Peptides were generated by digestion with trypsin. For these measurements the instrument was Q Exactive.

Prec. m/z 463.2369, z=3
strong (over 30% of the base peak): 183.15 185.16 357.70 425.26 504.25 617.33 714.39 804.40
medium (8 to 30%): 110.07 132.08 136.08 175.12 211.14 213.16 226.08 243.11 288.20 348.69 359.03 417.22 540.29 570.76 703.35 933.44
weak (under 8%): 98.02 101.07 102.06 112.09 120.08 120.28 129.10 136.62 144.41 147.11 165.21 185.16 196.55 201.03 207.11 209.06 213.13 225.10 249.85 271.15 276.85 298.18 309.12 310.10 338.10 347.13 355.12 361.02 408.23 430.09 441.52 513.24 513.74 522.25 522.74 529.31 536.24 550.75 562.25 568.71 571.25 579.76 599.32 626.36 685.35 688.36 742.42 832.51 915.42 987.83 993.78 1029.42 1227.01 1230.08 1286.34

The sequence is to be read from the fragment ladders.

Precursor: m/z 463.2369; charge: 3+; neutral mass: 1386.689 Da.

y ions in order from the C-terminus, measured from water plus a proton (19.018):
y1 175.12: +156.10 = R
y2 288.20: +113.08 = L/I
y3 425.26: +137.06 = H
y4 540.29: +115.03 = D
y5 703.35: +163.06 = Y
y6 804.40: +101.05 = T
y7 933.44: +129.04 = E
From the last y ion to the whole peptide (MH+): 454.26 = an unresolved gap

b series, read from the N-terminus, beginning at a proton (1.007):
b2 213.16: +212.15 = a gap that could be L/I + V
b? 685.35: +472.19 = an unresolved gap

Between the cleavages of b 213.16 and y 933.44, by the precursor mass: 242.10 = a gap that could be N + Q

What the steps support is {212.15}{242.10}ETYDHLR; they leave the rest open. I and L are not distinguished.

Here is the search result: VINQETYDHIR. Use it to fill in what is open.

VI accounts for the 212.15 gap (calc. 212.152).
NQ accounts for the 242.10 gap (calc. 242.102).
Its calculated mass is 1386.689 Da, and the precursor gives 1386.689.

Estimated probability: 99%
Ions assigned: 175.12 (y1+) | 288.20 (y2+) | 425.26 (y3+) | 213.13 (y3++) | 540.29 (y4+) | 703.35 (y5+) | 804.40 (y6+) | 933.44 (y7+) | 213.16 (b2+) | 685.35 (b6+) | 550.75 (b9++) | 408.23 (y3-NH3+) | 915.42 (y7-H2O+) | 522.25 (y8-H2O++) | 522.74 (y8-NH3++) | 579.76 (y9-NH3++) | 185.16 (a2+) | 101.07 (Imm-Q) | 102.06 (Imm-E) | 110.07 (Imm-H) | 112.09 (Imm-R-NH3) | 136.08 (Imm-Y)
Likely co-fragmented peptide: LVPLSGGQR, charge 2, m/z 463.77; its peaks: 417.22 (y4+) | 504.25 (y5+) | 617.33 (y6+) | 714.39 (y7+)